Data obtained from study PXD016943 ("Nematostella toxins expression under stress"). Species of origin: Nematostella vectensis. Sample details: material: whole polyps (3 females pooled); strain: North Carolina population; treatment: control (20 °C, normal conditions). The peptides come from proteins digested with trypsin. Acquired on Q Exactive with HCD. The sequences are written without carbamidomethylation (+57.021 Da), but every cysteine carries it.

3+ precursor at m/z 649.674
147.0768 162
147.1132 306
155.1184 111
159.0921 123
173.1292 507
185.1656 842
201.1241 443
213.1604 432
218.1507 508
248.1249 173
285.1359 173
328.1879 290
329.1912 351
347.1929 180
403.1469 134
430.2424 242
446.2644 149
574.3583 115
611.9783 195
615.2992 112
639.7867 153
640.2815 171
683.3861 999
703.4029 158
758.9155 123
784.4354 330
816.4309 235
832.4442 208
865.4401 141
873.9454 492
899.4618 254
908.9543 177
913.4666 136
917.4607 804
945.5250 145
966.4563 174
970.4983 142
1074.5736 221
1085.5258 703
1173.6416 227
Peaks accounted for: y1 +K at 147.1132, y2 +A at 218.1507, y3 +E at 347.1929, y4 +V at 446.2644, y5 +K at 574.3583, y6 +E at 703.4029, y7 +E at 832.4442, y8 +L at 945.5250, y9 +E at 1074.5736, y10 +V at 1173.6416, y13^2 +NTK at 758.9155, y14^2 +D at 816.4309, y15^2 +D at 873.9454, y16^2 +S at 917.4607, y16^3 at 611.9783, b2 +LS at 201.1241, y16-NH3^2 at 908.9543, a2 at 173.1292
Ranked matches: {"LSDDNTKVELEEKVEAK": "99%"}
Chemical formula: C82H139N21O33 | Explained intensity: 45% | Cleavages seen: 14 of 16 | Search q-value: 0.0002 | From protein: ADF-H domain-containing protein (NEMVEDRAFT_v1g236760, A7RYS8) | Protein's organism: Nematostella vectensis